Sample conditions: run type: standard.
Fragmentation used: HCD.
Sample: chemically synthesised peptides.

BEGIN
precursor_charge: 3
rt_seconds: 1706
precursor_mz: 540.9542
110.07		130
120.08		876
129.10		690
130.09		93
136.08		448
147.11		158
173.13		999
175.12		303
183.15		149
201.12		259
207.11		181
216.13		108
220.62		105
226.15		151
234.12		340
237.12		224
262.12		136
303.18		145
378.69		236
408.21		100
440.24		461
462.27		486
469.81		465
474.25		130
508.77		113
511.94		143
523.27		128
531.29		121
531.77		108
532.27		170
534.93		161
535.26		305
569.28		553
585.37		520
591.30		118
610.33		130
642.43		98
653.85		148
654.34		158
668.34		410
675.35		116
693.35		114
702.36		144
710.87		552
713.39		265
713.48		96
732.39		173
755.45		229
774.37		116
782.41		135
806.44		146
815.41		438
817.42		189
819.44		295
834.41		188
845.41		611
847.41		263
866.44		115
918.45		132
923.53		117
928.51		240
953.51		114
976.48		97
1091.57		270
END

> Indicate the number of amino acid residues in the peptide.
13 amino acid residues.

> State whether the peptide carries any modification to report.
No.

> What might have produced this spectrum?
SLNSKYLFVEHQR
Confidence in the match: 0.99

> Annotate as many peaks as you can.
{"110.07": "imm. H", "120.08": "imm. F", "136.08": "imm. Y", "173.13": "a2", "175.12": "y1", "201.12": "b2", "216.13": "int SK", "220.62": "y3^2", "303.18": "y2", "408.21": "y6^2", "440.24": "y3", "474.25": "y11^3", "511.94": "y12^3", "569.28": "y4", "591.30": "b10^2", "610.33": "y9^2", "653.85": "y10^2", "668.34": "y5", "675.35": "b6-H2O", "693.35": "b6", "702.36": "y11-NH3^2", "710.87": "y11^2", "806.44": "b7", "815.41": "y6", "928.51": "y7", "953.51": "b8", "1091.57": "y8"}